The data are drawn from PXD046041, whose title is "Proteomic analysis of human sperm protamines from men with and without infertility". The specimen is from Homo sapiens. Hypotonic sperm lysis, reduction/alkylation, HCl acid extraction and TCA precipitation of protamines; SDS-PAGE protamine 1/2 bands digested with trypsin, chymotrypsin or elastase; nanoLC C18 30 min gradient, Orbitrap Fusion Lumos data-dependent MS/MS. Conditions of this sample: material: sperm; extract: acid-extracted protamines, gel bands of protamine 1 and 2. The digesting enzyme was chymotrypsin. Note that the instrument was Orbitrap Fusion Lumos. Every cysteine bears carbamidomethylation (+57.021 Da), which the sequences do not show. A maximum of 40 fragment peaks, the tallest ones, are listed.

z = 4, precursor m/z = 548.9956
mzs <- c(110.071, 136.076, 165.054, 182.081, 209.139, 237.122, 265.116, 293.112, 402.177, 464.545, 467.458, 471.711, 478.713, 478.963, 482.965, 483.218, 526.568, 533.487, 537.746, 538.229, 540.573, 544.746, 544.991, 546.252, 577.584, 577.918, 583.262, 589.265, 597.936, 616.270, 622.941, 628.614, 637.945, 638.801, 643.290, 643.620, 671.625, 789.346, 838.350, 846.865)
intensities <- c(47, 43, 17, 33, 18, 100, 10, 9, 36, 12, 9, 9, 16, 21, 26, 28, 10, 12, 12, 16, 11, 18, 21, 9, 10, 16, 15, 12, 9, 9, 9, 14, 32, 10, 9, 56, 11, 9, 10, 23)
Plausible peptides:
1. TYHVDAN[Deamidated]DHDQSRKSQQY, favoured, 70%
2. TYHVDANDHDQSRKSQQ[Deamidated]Y, outside chance, 5%
3. TYHVDANDHDQSRKSQ[Deamidated]QY, outside chance, 5%
Same sequence; the site is what is uncertain.
Peaks accounted for for the leading candidate:
immonium H	110.07
immonium Y	136.08
y1	182.08
a2	237.12
b2	265.12
y2-NH3	293.11
b3	402.18
y11^3	464.55
y16^4	482.97
y16^4 iso1	483.22
y13^3	526.57
precursor-NH3^4	544.75
y15^3	597.94
b5	616.27
b16^3	628.61
y10^2	638.80
y16^3	643.62
y13^2	789.35
y14-NH3^2	838.35
y14^2	846.87